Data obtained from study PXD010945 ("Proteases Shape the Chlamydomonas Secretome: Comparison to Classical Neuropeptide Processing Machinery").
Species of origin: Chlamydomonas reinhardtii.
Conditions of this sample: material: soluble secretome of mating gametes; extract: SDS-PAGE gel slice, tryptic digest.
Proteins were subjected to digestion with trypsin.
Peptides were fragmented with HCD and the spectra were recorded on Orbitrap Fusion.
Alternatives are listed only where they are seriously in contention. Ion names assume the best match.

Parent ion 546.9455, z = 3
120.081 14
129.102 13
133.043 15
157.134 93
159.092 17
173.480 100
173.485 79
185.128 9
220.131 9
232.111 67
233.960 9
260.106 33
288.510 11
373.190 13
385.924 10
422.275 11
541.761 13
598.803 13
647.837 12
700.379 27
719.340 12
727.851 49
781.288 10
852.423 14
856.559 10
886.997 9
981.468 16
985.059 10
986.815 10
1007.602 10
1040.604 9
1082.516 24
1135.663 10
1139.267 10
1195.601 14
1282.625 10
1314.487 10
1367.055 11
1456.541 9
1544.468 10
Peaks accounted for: {"y3": 422.275, "y6": 852.423, "y7": 981.468, "y8": 1082.516, "y8^2": 541.761, "y9": 1195.601, "y10^2": 647.837, "y11^2": 727.851, "b2": 185.128, "y1-H2O": 129.102, "y11-NH3^2": 719.340, "a2": 157.134, "internal IC[Carbamidomethyl]V": 373.190, "imm. F": 120.081, "imm. C(cam)": 133.043, "imm. W": 159.092}
Shortlist:
* AIC[Carbamidomethyl]VLTEWDEFKK [99%]
PTMs: carbamidomethylation on C3
Chemical formula: C75H115N17O22S
Theoretical neutral mass: 1637.8123 Da
Explained intensity: 41%
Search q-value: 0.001
From protein: UDP-glucose 6-dehydrogenase (CHLRE_06g278185v5, A8J914)
Protein positions: 415-427
Taxon: Chlamydomonas reinhardtii
Precursor neutral mass: 1637.815 Da
Cleavage: one end was not made by the enzyme
Residues whose order the peaks leave open: A1-I2, W8-E10, F11-K13